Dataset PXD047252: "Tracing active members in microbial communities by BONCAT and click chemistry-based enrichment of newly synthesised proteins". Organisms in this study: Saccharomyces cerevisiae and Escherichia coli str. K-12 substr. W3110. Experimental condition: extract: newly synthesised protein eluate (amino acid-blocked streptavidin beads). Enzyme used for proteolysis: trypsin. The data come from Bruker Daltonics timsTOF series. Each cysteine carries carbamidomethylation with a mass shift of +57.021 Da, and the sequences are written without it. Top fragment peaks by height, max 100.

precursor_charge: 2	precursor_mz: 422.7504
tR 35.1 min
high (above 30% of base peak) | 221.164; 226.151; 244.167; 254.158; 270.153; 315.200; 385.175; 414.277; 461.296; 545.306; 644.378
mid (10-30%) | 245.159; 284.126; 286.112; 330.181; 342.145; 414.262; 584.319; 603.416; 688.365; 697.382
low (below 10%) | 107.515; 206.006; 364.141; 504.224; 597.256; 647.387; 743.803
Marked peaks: y2 at 244.167; y3 at 315.200; y4 at 414.277; y5 at 545.306; y6 at 644.378
Leading candidate: TVVMVAPK
Assignment confidence: 0.99
PTMs: none | Chemical formula: C38H69N9O10S | Precursor mass error: -3.0 ppm | Intensity explained: 45% | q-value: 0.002 | Taxon: Escherichia coli | Measured neutral mass: 843.486 Da | Order not shown by the fragments: T1-V2, P7-K8